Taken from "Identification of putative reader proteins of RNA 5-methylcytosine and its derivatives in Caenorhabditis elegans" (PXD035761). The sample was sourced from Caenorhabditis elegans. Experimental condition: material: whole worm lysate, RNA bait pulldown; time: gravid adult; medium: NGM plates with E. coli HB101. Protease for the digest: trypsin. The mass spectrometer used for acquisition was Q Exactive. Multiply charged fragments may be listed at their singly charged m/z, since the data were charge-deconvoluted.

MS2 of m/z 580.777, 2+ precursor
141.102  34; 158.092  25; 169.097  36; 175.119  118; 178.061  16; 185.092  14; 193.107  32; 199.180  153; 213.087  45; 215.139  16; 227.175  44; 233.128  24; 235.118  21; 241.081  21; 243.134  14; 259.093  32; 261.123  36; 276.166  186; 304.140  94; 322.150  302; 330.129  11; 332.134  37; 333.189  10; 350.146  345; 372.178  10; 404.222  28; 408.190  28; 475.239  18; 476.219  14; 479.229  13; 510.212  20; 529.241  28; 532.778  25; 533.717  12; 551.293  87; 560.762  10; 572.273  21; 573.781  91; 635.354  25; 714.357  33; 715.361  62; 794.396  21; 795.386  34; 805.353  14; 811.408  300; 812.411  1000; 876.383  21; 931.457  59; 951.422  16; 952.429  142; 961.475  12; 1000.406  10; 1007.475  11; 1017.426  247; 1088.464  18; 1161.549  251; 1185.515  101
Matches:
1) [+26.0157]-EGHPYFASAR: high
Modified residues: an acetaldehyde adduct on the N-terminus; Monoisotopic mass: 1159.5411 Da; Backbone bonds with an ion: 7 of 9; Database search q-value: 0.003
Peak identities: 350.15 is b_3; 322.15 is a_3; 811.41 is y_7; 175.12 is y_1; 551.29 is y_5; 213.09 is b_2; 332.13 is b_3-H2O; 714.36 is y_6; 408.19 is int(PYF); 404.22 is y_4; 158.09 is y_1-NH3; 185.09 is a_2; 479.23 is int(PYFA); 333.19 is y_3